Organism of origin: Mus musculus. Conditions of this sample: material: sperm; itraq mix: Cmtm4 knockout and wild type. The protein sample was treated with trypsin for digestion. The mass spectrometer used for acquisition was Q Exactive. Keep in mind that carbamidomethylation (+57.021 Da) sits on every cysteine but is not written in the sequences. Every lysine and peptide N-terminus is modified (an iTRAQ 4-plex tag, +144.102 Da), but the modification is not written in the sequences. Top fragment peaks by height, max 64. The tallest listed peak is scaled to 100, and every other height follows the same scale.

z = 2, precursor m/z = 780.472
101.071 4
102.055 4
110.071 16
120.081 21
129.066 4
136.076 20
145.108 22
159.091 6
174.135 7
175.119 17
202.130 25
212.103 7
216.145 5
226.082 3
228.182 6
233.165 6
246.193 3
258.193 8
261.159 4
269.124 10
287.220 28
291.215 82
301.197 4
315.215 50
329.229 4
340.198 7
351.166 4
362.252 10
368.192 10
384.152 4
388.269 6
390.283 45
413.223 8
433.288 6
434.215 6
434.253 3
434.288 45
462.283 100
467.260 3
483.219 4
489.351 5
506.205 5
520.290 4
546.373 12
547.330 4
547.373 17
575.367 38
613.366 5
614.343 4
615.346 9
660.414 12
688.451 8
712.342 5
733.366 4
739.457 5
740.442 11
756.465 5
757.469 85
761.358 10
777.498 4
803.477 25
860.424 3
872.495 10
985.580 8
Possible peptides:
1) GLFIIDPNGVVK [very strong]
Mods: only the fixed ones | Formula: C68[13C]6H122N16[15N]2O18 | Explained intensity: 76% | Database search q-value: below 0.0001 | Observed mass: 1558.929 Da
Labelled peaks: 120.081 is immonium F | 145.108 is cleaved tag | 174.135 is a1+ | 202.130 is b1+ | 212.103 is int. PN | 233.165 is int. LF-CO | 261.159 is int. LF | 269.124 is int. PNG | 287.220 is a2+ | 291.215 is y1+ | 315.215 is b2+ | 368.192 is int. PNGV | 384.152 is int. DPNG | 390.283 is y2+ | 434.288 is a3+ | 462.283 is b3+ | 467.260 is int. PNGVV | 489.351 is y3+ | 546.373 is y4+ | 547.373 is a4+ | 575.367 is b4+ | 660.414 is y5+ | 688.451 is b5+ | 740.442 is y6-NH3+ | 757.469 is y6+ | 803.477 is b6+ | 872.495 is y7+ | 985.580 is y8+